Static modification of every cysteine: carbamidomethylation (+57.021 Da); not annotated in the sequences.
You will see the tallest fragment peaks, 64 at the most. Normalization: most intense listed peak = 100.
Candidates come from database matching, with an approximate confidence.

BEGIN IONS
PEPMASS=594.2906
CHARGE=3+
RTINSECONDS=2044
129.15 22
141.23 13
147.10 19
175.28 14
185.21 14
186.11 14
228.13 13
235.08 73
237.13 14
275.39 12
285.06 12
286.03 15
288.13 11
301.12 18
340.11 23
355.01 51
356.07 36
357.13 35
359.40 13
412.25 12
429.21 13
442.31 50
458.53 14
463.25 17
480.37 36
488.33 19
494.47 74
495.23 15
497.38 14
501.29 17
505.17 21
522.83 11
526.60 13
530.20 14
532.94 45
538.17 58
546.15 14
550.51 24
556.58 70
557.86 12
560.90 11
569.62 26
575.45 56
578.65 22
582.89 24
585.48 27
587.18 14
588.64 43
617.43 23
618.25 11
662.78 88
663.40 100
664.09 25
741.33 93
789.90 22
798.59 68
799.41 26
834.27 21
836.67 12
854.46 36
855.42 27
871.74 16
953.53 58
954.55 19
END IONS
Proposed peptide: GGADGVHLDRADEEALR (near certain, 99%)
Modified residues: none; Formula: C72H117N25O28; Monoisotopic mass: 1779.8500 Da; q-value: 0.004; Protein match: Putative thiamine-phosphate pyrophosphorylase (TMP pyrophosphorylase) (TMP-PPase) (Thiamine-phosphate synthase) (KEC54_13310, A0A1P8QUG3); Position in protein: 93-109
Peak identities: y1 175.28, b3 186.11, y2 288.13, b4 301.12, b5-H2O 340.11, y3 359.40, y11^3 442.31, y8^2 480.37, y4 488.33, y13^3 494.47, y14^3 532.94, y9^2 538.17, y15^3 556.58, y16^3 575.45, b12^2 582.89, precursor-H2O^3 588.64, y5 617.43, y5+i 618.25, y11^2 662.78, y13^2 741.33, y14^2 798.59, y15^2 834.27

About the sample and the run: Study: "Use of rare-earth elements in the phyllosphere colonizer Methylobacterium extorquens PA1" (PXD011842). Source species: Methylorubrum extorquens PA1. Recorded for this sample: strain: PA1; material: bacterial cells. Proteolytic enzyme: trypsin. Mass spectrometer: Orbitrap Fusion. Fragmentation method: HCD. Fragment m/z values are accurate only to about 0.5.